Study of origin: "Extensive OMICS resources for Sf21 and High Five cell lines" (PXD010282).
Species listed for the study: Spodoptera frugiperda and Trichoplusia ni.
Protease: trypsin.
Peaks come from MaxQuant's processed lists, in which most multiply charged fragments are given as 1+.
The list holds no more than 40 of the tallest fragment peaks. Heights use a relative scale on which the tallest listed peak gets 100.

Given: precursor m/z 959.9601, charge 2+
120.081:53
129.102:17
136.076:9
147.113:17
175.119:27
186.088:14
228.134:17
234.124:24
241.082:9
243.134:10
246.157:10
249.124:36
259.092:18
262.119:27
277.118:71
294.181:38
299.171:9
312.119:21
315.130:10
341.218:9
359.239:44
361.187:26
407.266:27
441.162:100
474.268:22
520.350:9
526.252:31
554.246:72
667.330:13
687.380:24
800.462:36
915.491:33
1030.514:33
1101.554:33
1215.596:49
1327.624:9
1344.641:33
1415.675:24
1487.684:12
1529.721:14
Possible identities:
1. FELNAENADDINVDLAR (99%)
Mods: none
Calculated monoisotopic mass: 1917.9068 Da
Matched intensity: 56%
Bonds covered: 14 of 16
Fragment ions: {"b2+": 277.12, "F immonium": 120.08, "y11+": 1215.60, "y3+": 359.24, "a2+": 249.12, "y7+": 800.46, "y10+": 1101.55, "y9+": 1030.51, "y12+": 1344.64, "y8+": 915.49, "y1+": 175.12, "y13+": 1415.68, "y6+": 687.38, "y4+": 474.27, "int LN": 228.13, "int NA": 186.09, "y14+": 1529.72, "int NAE": 315.13, "int EL": 243.13, "y2+": 246.16, "int LNA": 299.17, "y12-NH3+": 1327.62}